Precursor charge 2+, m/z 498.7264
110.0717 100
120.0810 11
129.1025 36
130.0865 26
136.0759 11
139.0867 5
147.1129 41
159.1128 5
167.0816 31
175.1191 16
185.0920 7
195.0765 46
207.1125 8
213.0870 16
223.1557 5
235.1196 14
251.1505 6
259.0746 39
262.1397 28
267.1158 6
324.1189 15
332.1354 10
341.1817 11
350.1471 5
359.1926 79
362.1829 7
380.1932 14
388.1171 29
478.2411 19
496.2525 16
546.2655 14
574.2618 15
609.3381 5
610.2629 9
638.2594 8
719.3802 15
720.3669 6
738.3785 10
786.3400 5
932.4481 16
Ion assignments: y1 at 147.1129, y2 at 262.1397, y3 at 359.1926, y4 at 496.2525, y5 at 609.3381, y6 at 738.3785, b2 at 259.0746, b3 at 388.1171, b5 at 638.2594, y1-H2O at 129.1025, y1-NH3 at 130.0865, y3-H2O at 341.1817, y4-H2O at 478.2411, y6-H2O at 720.3669, b2-CH4SO at 195.0765, b3-CH4SO at 324.1189, b5-CH4SO at 574.2618, b7-CH4SO at 786.3400, a5 at 610.2629, internal-PD-CO at 185.0920, internal-PD at 213.0870, internal-LH-CO at 223.1557, internal-HP at 235.1196, internal-LH at 251.1505, internal-HPD at 350.1471, internal-ELH-H2O at 362.1829, internal-ELH at 380.1932, immonium H at 110.0717
Proposed peptide: [Gln->pyro-Glu]-QM[Oxidation]ELHPDK, very strong, 99%
Chemical formula: C42H65N11O15S; Calculated mass: 995.4382 Da; Mass error: +0.0 ppm; Share of listed intensity explained: 81%; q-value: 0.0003; Order not fixed by the main ion series: Q1-M2

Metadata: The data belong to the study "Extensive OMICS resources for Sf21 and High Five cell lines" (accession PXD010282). The study covers Spodoptera frugiperda and Trichoplusia ni. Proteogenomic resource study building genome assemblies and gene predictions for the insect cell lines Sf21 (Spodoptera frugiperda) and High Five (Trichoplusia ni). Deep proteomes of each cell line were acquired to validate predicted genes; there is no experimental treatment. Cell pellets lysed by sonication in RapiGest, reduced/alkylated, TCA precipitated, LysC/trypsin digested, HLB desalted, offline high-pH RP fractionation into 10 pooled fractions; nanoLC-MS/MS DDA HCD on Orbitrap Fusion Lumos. The sample: strain: Sf21; material: cells; extract: tryptic peptides, high pH reversed-phase prefractionated; method: MaxQuant Andromeda peak list, HCD FTMS. Peptides were produced with trypsin as the protease. Fragment m/z values are singly charged equivalents where a charge could be assigned, and as recorded otherwise.